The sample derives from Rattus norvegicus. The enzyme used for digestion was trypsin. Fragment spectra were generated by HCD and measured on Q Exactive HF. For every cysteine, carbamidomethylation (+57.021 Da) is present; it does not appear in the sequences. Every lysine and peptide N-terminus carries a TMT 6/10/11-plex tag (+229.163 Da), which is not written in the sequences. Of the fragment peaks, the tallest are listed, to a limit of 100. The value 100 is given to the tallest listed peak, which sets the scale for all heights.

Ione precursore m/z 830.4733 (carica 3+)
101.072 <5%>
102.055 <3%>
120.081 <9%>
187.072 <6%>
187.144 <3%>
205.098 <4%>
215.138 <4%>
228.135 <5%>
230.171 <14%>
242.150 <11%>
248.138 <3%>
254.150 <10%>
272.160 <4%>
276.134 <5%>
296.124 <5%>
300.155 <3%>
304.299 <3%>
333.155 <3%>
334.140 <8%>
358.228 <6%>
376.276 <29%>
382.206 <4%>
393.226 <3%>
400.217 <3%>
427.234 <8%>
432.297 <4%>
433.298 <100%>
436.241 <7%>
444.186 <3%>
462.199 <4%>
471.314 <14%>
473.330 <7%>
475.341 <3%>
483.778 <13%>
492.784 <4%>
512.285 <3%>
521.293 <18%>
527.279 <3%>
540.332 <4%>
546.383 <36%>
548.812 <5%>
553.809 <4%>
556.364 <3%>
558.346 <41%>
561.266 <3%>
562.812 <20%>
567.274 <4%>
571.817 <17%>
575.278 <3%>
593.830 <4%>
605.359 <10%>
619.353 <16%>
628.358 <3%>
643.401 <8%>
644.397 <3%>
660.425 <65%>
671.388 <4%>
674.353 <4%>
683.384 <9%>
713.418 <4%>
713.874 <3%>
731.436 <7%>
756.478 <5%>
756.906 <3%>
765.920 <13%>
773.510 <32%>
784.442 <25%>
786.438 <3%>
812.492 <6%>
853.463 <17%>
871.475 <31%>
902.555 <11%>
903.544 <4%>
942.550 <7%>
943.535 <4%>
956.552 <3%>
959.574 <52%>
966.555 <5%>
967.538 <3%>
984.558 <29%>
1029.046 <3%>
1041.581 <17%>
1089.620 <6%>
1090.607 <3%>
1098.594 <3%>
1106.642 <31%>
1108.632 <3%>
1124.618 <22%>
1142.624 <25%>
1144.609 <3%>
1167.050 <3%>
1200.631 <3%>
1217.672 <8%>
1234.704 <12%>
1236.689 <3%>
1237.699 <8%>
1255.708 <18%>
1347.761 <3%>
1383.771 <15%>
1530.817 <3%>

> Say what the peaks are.
101.072 (immonium Q) | 102.055 (immonium E) | 120.081 (immonium F) | 187.072 (GE internal) | 187.144 (TL-CO internal) | 205.098 (FG internal) | 215.138 (TL internal) | 228.135 (LN internal) | 230.171 (cleaved tag) | 242.150 (LQ internal) | 248.138 (QF-CO internal) | 254.150 (LGT-H2O internal) | 272.160 (LGT internal) | 276.134 (QF internal) | 300.155 (GEL internal) | 333.155 (QFG internal) | 334.140 (FGE internal) | 358.228 (b1) | 376.276 (y1) | 400.217 (GTLQ internal) | 433.298 (y2) | 462.199 (QFGE internal) | 471.314 (b2) | 540.332 (b3-H2O) | 546.383 (y3) | 558.346 (b3) | 643.401 (y4-NH3) | 660.425 (y4) | 756.478 (y5-NH3) | 773.510 (y5) | 784.442 (b5) | 853.463 (b6-H2O) | 871.475 (b6) | 902.555 (y6) | 942.550 (y7-NH3) | 959.574 (y7) | 966.555 (b7-H2O) | 967.538 (b7-NH3) | 984.558 (b7) | 1041.581 (b8) | 1089.620 (y8-NH3) | 1106.642 (y8) | 1124.618 (b9-H2O) | 1142.624 (b9) | 1217.672 (y9-NH3) | 1234.704 (y9) | 1237.699 (b10-H2O) | 1255.708 (b10) | 1383.771 (b11)

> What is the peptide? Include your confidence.
* QLSPESLGTLQFGELNLGK: 0.99